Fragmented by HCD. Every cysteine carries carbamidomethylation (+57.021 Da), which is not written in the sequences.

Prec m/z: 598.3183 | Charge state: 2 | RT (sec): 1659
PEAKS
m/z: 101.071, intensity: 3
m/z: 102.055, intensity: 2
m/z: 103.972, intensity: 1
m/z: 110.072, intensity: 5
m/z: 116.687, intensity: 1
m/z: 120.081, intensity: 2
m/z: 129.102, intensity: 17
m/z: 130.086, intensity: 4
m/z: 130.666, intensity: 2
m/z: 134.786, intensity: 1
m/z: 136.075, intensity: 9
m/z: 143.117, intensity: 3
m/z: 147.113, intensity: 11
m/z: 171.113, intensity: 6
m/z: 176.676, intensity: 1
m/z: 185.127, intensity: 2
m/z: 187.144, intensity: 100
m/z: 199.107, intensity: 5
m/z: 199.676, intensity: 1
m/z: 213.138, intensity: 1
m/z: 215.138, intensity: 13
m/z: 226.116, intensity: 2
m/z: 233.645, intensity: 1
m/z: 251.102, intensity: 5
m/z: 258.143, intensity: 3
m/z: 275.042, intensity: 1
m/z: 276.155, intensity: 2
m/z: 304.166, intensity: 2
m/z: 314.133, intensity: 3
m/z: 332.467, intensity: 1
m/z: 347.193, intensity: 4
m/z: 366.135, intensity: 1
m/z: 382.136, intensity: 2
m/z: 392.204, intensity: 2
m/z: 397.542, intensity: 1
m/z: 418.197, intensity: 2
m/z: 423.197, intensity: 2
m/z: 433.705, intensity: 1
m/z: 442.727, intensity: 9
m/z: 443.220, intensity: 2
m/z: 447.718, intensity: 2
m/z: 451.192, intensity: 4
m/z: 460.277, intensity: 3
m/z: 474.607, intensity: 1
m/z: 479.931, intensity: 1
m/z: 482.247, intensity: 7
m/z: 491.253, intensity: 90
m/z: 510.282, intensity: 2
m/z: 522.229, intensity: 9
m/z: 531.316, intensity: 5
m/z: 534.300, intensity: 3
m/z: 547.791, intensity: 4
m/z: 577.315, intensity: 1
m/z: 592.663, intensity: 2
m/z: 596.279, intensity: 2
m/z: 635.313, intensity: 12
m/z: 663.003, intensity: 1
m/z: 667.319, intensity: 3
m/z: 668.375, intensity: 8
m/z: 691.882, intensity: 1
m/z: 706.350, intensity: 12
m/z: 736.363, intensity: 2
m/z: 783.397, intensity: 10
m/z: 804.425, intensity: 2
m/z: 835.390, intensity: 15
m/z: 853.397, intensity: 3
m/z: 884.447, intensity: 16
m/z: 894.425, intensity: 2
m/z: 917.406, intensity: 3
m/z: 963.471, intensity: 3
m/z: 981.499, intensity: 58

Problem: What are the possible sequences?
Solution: TLPTDHALAEK
Posterior probability: 0.99
Alternative assignments: n/a

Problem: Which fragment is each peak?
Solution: [(102.055, "E immonium"), (110.072, "H immonium"), (129.102, "y1-18"), (130.086, "y1-17"), (147.113, "y1"), (171.113, "int. PT-28"), (185.127, "int. AL"), (187.144, "a2"), (199.107, "int. PT"), (215.138, "b2"), (258.143, "y2-18"), (276.155, "y2"), (314.133, "int. PTD"), (347.193, "y3"), (392.204, "y7^2"), (442.727, "y8^2"), (451.192, "int. PTDH"), (460.277, "y4"), (482.247, "y9-18^2"), (491.253, "y9^2"), (522.229, "int. PTDHA"), (531.316, "y5"), (547.791, "y10^2"), (635.313, "int. PTDHAL"), (668.375, "y6"), (736.363, "b7"), (783.397, "y7"), (884.447, "y8"), (981.499, "y9")]